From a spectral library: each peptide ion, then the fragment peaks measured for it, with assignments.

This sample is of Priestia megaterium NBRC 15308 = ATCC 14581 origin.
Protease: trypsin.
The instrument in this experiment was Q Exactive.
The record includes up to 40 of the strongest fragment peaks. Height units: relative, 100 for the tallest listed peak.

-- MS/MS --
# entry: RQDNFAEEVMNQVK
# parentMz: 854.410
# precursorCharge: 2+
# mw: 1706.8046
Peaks
120.0809, int 28 <F immonium>;
129.1022, int 24 <y1-H2O>;
130.0859, int 19 <y1-NH3>;
147.1124, int 18 <y1>;
175.1183, int 21;
183.1124, int 7;
185.1640, int 9;
226.0819, int 14;
228.1336, int 7 <int QV>;
243.1073, int 20 <int NQ>;
246.0900, int 11 <int MN>;
246.1812, int 13 <y2>;
259.0913, int 9 <int EE>;
356.2283, int 7 <y3-H2O>;
357.1220, int 7;
357.2126, int 15 <y3-NH3>;
374.1486, int 11 <int MNQ>;
400.1953, int 39 <b3>;
487.2033, int 6 <b8-NH3 2+>;
488.2808, int 9 <y4>;
495.7171, int 10 <b8 2+>;
514.2360, int 9 <b4>;
610.2975, int 11;
661.3077, int 18 <b5>;
697.3236, int 23;
732.3415, int 34 <b6>;
861.3802, int 38 <b7>;
958.4369, int 24;
962.4332, int 15 <a8>;
973.4094, int 7 <b8-NH3>;
990.4254, int 100 <b8>;
1045.4637, int 22;
1061.5052, int 9 <a9>;
1089.4915, int 51 <b9>;
1132.5078, int 29;
1192.5548, int 8;
1193.5450, int 10;
1220.5378, int 25 <b10>;
1334.5874, int 16 <b11>;
1707.8408, int 37
Posterior probability: 99%

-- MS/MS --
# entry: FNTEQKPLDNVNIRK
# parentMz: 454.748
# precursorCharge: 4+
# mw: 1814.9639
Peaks
129.1022, int 73 <y1-H2O>;
130.0858, int 14 <y1-NH3>;
136.0755, int 20;
147.1124, int 13 <y1>;
165.0542, int 7;
175.1187, int 30;
182.0806, int 9;
183.1488, int 28;
203.1019, int 10;
211.1432, int 21;
217.0965, int 13;
239.1497, int 16;
240.1332, int 11;
244.1647, int 12;
245.0923, int 10 <b2-NH3>;
253.1665, int 6;
262.0850, int 9;
262.1173, int 9 <b2>;
288.2026, int 9;
290.0813, int 7;
307.1953, int 7;
372.2274, int 7 <y6 2+>;
402.2448, int 39;
416.2985, int 7 <y3>;
443.2629, int 7;
508.2993, int 32;
513.3162, int 9 <y4-NH3>;
515.3309, int 17;
530.3398, int 24 <y4>;
536.2932, int 100;
556.3414, int 7;
583.2352, int 6;
612.3823, int 86 <y5-NH3>;
615.3577, int 7;
621.3814, int 22;
649.3758, int 10;
650.3778, int 12;
743.4511, int 8 <y6>;
858.4726, int 9 <y7>;
1068.6174, int 35 <y9>
Posterior probability: 99%

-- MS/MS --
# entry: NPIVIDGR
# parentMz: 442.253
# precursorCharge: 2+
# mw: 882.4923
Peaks
70.0658, int 79 <P immonium>;
72.0814, int 100 <V immonium>;
84.0812, int 9;
86.0969, int 97 <L/I immonium>;
87.0558, int 6 <a1>;
120.0807, int 4;
129.1023, int 13;
157.0970, int 51;
157.1332, int 14;
158.0921, int 5 <y1-NH3>;
167.0815, int 4;
175.1186, int 8 <y1>;
183.1128, int 15;
183.1489, int 21 <int PI-CO>;
184.1079, int 10 <a2>;
185.1276, int 5;
185.1646, int 8;
195.0762, int 15 <b2-NH3>;
197.1281, int 4;
211.1440, int 9 <int PI>;
212.1027, int 9 <b2>;
215.1135, int 6 <y2-NH3>;
220.1439, int 6;
228.1340, int 25;
232.1400, int 70 <y2>;
242.1491, int 4;
266.1499, int 13;
291.1336, int 15;
292.2016, int 6;
307.1760, int 5 <b3-H2O>;
308.1592, int 19 <b3-NH3>;
320.1961, int 25;
325.1860, int 8 <b3>;
347.1667, int 13 <y3>;
460.2504, int 15 <y4>;
473.2827, int 7;
544.3186, int 9;
559.3178, int 15 <y5>;
682.3918, int 4;
849.4500, int 4
Posterior probability: 99%

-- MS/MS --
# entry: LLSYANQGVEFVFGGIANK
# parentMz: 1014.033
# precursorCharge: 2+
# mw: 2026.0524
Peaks
143.1177, int 12;
147.1125, int 16 <y1>;
199.1802, int 56 <a2>;
200.1397, int 12;
201.1228, int 12 <int LS>;
223.1075, int 54 <int SY-CO>;
226.0827, int 16;
226.1179, int 27;
227.1749, int 36 <b2>;
228.1345, int 18 <int GGI>;
235.1078, int 14 <int YA>;
243.1086, int 18 <int NQ>;
243.1450, int 11 <y2-H2O>;
244.1292, int 12 <y2-NH3>;
251.1020, int 37 <int SY>;
261.1558, int 41 <y2>;
296.1969, int 41 <b3-H2O>;
297.1557, int 12;
299.1700, int 14 <int IAN>;
304.1288, int 18 <int SYA-H2O>;
314.2070, int 12 <b3>;
315.1672, int 11 <y3-NH3>;
322.1387, int 44 <int SYA>;
332.1920, int 51 <y3>;
346.1756, int 19;
347.2085, int 13;
358.1768, int 13;
435.2206, int 13 <int LSYA>;
436.1815, int 10 <int SYAN>;
445.2766, int 11 <y4>;
502.2971, int 21 <y5>;
559.3188, int 74 <y6>;
619.2863, int 12;
643.3069, int 12;
706.3864, int 100 <y7>;
805.4536, int 21 <y8>;
952.5233, int 34 <y9>;
1081.5599, int 34 <y10>;
1237.6608, int 50 <y12>;
1348.6992, int 12 <y13-NH3>
Posterior probability: 99%

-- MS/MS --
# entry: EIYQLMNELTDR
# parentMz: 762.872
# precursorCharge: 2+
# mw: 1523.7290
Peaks
120.0808, int 13;
129.0658, int 10;
129.1023, int 31;
130.0865, int 9;
136.0757, int 100 <Y immonium>;
147.1132, int 11;
158.0924, int 6 <y1-NH3>;
175.1187, int 42 <y1>;
181.0973, int 14;
187.1076, int 6;
197.1281, int 12;
201.1234, int 17;
215.1391, int 43 <a2>;
217.1370, int 5;
225.1244, int 6 <b2-H2O>;
227.1746, int 7;
234.1452, int 22;
243.1340, int 8 <b2>;
246.1564, int 6;
249.1597, int 16;
277.1540, int 10;
284.1235, int 22;
292.1288, int 28;
302.1342, int 54;
316.1510, int 14;
317.1536, int 14;
334.1755, int 8;
347.2292, int 36;
387.2214, int 13;
388.2272, int 20;
415.2175, int 24;
429.2332, int 6;
430.2362, int 10;
460.3125, int 8;
461.3154, int 8;
504.2773, int 12 <y4>;
747.3633, int 14 <y6>;
878.4056, int 24 <y7>;
991.4816, int 12 <y8>;
1102.5248, int 6 <y9-NH3>
Posterior probability: 99%